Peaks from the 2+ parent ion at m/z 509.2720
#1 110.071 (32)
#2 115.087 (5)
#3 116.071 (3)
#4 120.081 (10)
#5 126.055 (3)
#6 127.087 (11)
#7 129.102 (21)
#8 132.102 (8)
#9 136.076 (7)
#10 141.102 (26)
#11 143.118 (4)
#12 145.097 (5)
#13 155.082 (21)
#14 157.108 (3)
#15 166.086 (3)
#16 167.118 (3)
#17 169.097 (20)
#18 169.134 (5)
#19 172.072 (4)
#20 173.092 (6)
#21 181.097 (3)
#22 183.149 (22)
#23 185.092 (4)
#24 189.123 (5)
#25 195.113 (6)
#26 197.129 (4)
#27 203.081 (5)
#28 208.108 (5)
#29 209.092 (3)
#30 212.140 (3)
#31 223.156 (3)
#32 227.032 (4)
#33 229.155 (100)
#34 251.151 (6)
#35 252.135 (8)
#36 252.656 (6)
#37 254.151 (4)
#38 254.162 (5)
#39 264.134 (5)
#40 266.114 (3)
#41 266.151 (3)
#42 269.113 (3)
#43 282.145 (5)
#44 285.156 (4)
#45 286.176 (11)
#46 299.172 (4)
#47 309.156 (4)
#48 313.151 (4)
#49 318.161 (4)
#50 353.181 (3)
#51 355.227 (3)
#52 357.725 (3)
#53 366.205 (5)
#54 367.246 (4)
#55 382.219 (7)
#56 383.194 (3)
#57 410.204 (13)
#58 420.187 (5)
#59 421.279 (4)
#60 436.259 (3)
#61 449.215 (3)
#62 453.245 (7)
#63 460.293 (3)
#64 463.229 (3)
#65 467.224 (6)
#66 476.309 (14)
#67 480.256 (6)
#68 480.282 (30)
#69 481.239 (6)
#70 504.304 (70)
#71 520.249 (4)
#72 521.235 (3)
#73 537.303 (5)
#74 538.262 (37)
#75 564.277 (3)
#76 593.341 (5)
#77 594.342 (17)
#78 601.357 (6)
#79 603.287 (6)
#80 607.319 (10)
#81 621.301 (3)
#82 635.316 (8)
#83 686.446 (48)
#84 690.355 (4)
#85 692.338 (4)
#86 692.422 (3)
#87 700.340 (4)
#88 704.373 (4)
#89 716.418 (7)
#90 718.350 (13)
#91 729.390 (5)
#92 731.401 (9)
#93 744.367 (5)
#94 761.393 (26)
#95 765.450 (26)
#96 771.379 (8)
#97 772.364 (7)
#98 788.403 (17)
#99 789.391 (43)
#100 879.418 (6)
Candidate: APPSQGPPGPL, 0.99
Modifications: none
Elemental formula: C46H72N12O14
Precursor mass error: +0.3 ppm
Explained intensity: 42%
Bond coverage: 9 of 10
From protein: Protein transport protein Sec24D (SEC24D, O94855)
Marked peaks:
mz,ion
132.10,y1
141.10,a2
169.10,b2
229.16,y2
252.14,int. GPP
264.13,int. PPS-H2O
266.15,b3
282.15,int. PPS
286.18,y3
309.16,int. GPPG
313.15,int. PSQ
353.18,b4
410.20,int. PPSQ
453.25,a5
463.23,b5-H2O
467.22,int. PPSQG
480.28,y5
481.24,b5
520.25,b6-H2O
521.24,b6-NH3
537.30,y6
538.26,b6
564.28,int. PPSQGP
607.32,a7
635.32,b7
761.39,a9
771.38,b9-H2O
772.36,b9-NH3
789.39,b9

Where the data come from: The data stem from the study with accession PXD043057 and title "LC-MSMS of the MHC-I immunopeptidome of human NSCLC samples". The sample under study is from Homo sapiens. Sample preparation did not include digestion with a protease. Spectrometer: orbitrap.